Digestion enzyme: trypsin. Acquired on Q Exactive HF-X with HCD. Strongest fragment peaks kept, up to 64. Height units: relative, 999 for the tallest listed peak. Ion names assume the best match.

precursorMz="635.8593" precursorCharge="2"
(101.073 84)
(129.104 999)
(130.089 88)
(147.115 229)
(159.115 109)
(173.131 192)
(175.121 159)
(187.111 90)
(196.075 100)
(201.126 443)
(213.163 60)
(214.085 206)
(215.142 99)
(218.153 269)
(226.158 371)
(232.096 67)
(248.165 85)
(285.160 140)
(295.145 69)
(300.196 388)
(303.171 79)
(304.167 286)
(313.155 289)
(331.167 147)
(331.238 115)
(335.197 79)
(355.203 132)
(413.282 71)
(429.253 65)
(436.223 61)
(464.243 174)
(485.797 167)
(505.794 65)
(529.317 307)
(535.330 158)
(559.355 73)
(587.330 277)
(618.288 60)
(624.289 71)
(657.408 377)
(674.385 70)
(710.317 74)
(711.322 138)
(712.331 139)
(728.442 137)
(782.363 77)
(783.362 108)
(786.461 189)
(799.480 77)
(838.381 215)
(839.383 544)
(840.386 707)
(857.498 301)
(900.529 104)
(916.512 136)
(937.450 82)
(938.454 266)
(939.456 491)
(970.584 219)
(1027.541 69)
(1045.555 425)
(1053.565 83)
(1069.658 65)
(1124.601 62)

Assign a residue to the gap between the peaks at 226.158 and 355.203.
The gap is 129.045, which matches glutamate (E), residue mass 129.043.

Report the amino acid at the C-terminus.
Lysine (K)

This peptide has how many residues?
It contains 11 residues.

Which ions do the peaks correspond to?
147.115  y1+ +K
218.153  y2+ +A
331.238  y3+ +I
559.355  y5+ +EV
674.385  y6+ +D
916.512  y8+ +EL
1045.555  y9+ +E
587.330  y10++ +K
226.158  b2+ +PK
355.203  b3+ +E
1053.565  b9+
1124.601  b10+ +A
129.104  y1-H2O+
130.089  y1-NH3+
201.126  y2-NH3+
413.282  y4-NH3+
1027.541  y9-H2O+

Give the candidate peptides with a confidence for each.
PKEELDEVIAK
Estimated probability: 99%

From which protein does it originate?
Thioredoxin (trxA, A0A1D2K295, Brochothrix thermosphacta), residues 93 to 103.